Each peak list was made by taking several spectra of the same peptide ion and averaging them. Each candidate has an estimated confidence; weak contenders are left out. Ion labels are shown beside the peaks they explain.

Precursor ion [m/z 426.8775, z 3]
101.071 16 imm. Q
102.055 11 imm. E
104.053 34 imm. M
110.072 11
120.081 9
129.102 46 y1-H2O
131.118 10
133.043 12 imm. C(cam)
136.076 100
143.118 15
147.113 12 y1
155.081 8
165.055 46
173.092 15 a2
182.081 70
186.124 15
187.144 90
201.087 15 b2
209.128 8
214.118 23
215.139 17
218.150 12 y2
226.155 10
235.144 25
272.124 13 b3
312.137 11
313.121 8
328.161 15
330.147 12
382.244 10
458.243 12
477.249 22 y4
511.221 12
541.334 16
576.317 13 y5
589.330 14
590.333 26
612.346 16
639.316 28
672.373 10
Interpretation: AEAVTC[Carbamidomethyl]AVMQAK
Probability correct: 0.99
Backbone bonds with an ion: 6 of 11; Source protein: UDP-N-acetylmuramoyl-L-alanyl-D-glutamate--2,6-diaminopimelate ligase (murE, P22188)

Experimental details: Sample species: Escherichia coli. The technique used to fragment the peptides was HCD.